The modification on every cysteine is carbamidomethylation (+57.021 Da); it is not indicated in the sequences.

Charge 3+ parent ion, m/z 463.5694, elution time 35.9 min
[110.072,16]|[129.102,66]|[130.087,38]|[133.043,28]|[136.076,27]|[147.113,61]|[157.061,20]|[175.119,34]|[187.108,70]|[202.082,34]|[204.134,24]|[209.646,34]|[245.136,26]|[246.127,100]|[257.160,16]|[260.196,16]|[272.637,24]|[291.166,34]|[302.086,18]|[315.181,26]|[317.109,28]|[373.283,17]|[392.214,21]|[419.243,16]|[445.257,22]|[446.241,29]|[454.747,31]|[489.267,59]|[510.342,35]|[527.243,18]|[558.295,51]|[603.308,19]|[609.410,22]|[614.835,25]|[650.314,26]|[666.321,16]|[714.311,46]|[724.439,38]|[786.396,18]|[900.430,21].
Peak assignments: 147.113 is y1 +K, 204.134 is y2 +G, 291.166 is y3 +S, 392.214 is y4 +T, 489.267 is y5 +P, 245.136 is y5++, 603.308 is y6 +N, 558.295 is y10++, 614.835 is y11++ +L, 272.637 is b4++, 786.396 is b6 +LE, 900.430 is b7 +N, 129.102 is y1-H2O, 130.087 is y1-NH3, 187.108 is y2-NH3, 527.243 is b4-NH3, 133.043 is a1, 246.127 is a2
Assignment: CLNRLENPTSGK (high, 99%)
Modified residues: only the fixed ones | Error: -1.0 ppm | Organism: Liquorilactobacillus hordei | Observed mass: 1387.686 Da | Residues the ladder does not order: N3-R4, L5-E6
Further peaks fit a co-eluting peptide: SNDVHILK [z=2] - 202.082 is b2, 260.196 is y2, 317.109 is b3, 373.283 is y3, 510.342 is y4, 609.410 is y5, 666.321 is b6, 724.439 is y6

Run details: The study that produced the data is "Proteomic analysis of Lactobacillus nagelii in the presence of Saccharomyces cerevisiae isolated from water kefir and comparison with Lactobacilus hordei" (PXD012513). The sample: organism: Liquorilactobacillus hordei; strain: TMW 1.1822; material: whole culture cells; treatment: none (single culture); time: 10 hour; medium: water kefir medium. The proteins had been digested by trypsin. Instrument = Q Exactive HF; fragmentation = HCD.